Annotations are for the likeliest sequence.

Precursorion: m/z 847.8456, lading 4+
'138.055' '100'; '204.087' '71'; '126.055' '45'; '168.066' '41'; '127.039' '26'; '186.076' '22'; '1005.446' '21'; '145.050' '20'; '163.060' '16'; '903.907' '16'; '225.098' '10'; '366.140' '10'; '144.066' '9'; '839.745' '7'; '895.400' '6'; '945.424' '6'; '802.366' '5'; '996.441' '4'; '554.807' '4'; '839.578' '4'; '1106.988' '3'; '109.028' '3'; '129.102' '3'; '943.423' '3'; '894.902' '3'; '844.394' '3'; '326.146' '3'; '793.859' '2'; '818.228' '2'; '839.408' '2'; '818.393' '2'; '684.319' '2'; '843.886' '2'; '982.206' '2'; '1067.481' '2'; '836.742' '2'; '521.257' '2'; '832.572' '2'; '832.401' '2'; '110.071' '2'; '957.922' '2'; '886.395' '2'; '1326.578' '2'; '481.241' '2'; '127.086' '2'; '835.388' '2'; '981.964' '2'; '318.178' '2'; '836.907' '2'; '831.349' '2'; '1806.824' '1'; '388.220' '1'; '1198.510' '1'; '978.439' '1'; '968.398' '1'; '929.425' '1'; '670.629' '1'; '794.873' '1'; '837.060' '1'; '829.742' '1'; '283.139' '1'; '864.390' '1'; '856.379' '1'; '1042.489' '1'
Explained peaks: Imm-H 110.07; y_1-18 129.10; oxonium HexNAc fragment 138.06; oxonium HexNAc fragment 144.07; oxonium HexNAc-2H2O 168.07; oxonium HexNAc-H2O 186.08; oxonium HexNAc 204.09; b_2 225.10; y_3 318.18; b_3 326.15; oxonium HexHexNAc 366.14; y_4 481.24; Y2^3 670.63; Y0^2 802.37; y_7 839.41; b_8 864.39; Y1^2 903.91; Y2^2 1005.45
Possible sequences:
- SHTN[+1784.6344]TSHVMQYGNK (confidence 0.90)
Mods: an N-glycan of composition HexNAc4Hex6 on N4 | Formula: C134H214N26O73S | Calculated mass: 3387.3553 Da | Mass error: -0.6 ppm | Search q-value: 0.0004 | Protein's organism: Mus musculus | Stretches of unproven order: S1-H2, N4-H7, M9-Q10, G12-K14

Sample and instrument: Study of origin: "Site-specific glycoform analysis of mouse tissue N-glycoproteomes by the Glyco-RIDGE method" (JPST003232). Sample origin: Mus musculus. Tissue proteins digested, glycopeptides enriched and desialylated (sialidase), optionally fractionated on ODS; analysed on monolithic column nanoLC with LTQ Orbitrap Velos, data-dependent HCD. Sample details: material: liver. Digestion enzyme: trypsin. Mass spectrometer used: LTQ Orbitrap Velos.